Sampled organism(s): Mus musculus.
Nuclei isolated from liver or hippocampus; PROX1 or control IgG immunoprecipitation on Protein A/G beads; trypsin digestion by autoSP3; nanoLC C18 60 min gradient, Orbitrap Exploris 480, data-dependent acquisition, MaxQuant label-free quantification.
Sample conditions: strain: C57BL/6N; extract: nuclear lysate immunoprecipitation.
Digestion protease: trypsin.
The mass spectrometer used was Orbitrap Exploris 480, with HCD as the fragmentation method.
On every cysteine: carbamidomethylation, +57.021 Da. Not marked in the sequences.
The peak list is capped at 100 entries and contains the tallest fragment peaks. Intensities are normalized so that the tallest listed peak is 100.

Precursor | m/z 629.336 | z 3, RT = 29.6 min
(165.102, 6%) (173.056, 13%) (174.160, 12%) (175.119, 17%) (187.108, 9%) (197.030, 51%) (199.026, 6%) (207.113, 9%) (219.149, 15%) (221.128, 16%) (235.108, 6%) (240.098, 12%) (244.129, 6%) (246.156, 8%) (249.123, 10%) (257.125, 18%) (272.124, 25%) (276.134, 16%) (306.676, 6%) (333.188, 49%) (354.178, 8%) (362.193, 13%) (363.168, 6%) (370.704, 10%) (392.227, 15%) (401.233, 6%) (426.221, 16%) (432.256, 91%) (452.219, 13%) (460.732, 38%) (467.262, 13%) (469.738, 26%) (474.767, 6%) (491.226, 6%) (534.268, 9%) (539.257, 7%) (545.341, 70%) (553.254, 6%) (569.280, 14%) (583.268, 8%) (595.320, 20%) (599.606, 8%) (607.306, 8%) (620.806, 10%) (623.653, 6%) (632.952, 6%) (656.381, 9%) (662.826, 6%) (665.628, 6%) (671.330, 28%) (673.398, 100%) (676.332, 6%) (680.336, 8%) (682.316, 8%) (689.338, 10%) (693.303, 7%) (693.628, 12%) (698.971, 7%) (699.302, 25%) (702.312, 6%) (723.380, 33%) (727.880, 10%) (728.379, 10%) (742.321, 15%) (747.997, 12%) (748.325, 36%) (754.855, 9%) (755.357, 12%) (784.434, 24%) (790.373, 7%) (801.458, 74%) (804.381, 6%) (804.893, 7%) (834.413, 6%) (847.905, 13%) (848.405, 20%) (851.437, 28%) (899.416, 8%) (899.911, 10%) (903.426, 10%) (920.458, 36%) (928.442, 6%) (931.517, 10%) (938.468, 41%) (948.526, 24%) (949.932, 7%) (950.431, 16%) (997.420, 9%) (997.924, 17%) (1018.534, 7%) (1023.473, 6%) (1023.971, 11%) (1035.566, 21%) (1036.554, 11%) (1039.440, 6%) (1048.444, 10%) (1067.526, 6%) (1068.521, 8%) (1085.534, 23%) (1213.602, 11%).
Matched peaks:
- y_1, 175.119
- internal VS, 187.108
- internal SF-CO, 207.113
- internal SF, 235.108
- y_2, 246.156
- internal QQ, 257.125
- internal FQ, 276.134
- y_3, 333.188
- internal PQQ, 354.178
- internal QSF, 363.168
- y_7-H2O++, 392.227
- y_7++, 401.233
- y_4, 432.256
- b_4, 467.262
- y_8++, 474.767
- internal QQSF, 491.226
- y_5, 545.341
- b_5, 595.320
- prec-NH3+++, 623.653
- y_6, 673.398
- b_6, 723.380
- y_7-NH3, 784.434
- y_7, 801.458
- b_7-NH3, 834.413
- b_7, 851.437
- b_8-H2O, 920.458
- b_8, 938.468
- y_8, 948.526
- y_9-NH3, 1018.534
- y_9, 1035.566
- b_9-H2O, 1067.526
- b_9-NH3, 1068.521
- b_9, 1085.534
- b_10, 1213.602
Candidate: LPQQQQQSFQQLVSAR - 0.95; alternatively PLQQQQQSFQQLVSAR - 0.05
Explained intensity: 51% | Observed mass: 1884.986 Da